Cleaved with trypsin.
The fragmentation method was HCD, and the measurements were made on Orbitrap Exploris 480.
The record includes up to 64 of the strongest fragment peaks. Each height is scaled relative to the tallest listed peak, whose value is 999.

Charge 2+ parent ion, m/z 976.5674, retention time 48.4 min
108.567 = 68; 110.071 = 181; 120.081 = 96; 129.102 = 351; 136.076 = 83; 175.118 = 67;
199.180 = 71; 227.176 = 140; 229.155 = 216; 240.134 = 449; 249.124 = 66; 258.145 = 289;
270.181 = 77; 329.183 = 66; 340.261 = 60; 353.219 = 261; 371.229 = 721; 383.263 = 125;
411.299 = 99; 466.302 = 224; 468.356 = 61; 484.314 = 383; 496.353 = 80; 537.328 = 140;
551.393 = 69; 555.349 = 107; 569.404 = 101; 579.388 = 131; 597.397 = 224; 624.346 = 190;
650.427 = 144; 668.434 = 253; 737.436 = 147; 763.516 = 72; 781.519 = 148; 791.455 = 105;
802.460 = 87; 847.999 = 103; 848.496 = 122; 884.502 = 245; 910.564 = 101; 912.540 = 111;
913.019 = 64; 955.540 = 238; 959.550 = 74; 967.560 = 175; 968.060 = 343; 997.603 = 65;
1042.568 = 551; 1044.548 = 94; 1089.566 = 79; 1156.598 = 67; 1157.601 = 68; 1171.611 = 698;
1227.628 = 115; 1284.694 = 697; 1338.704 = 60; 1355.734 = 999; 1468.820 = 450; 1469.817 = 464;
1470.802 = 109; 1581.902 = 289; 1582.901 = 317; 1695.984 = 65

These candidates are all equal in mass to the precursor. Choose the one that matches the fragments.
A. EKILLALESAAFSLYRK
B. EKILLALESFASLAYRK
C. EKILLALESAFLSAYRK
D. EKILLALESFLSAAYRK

C

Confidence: secure
Peak assignments: y(12)+ = 1355.734, b(3)+ = 371.229, y(10)+ = 1171.611, y(11)+ = 1284.694, y(9)+ = 1042.568, b(14)-NH3+ = 1469.817, y(13)+ = 1468.820, b(2)-H2O+ = 240.134, b(4)+ = 484.314, y(1)-H2O+ = 129.102, parent-NH3++ = 968.060, y(14)+ iso1 = 1582.901, b(2)+ = 258.145, y(14)+ = 1581.902, b(3)-H2O+ = 353.219, b(6)+ = 668.434, y(7)+ = 884.502, y(8)+ = 955.540, b(4)-H2O+ = 466.302, b(5)+ = 597.397, y(5)+ = 624.346, parent-H2O++ = 967.560, b(7)+ = 781.519, y(6)+ = 737.436, b(6)-H2O+ = 650.427, internal IL = 227.176, b(5)-H2O+ = 579.388, y(15)++ iso1 = 848.496, y(14)++ = 791.455, y(15)++ = 847.999, b(8)+ = 910.564, a(5)+ = 569.404, internal ILLA = 411.299, F immonium = 120.081, Y immonium = 136.076, b(7)-H2O+ = 763.516, internal IL-CO = 199.180, b(9)+ = 997.603, internal KILL = 468.356, internal ILL = 340.261, y(12)-NH3+ = 1338.704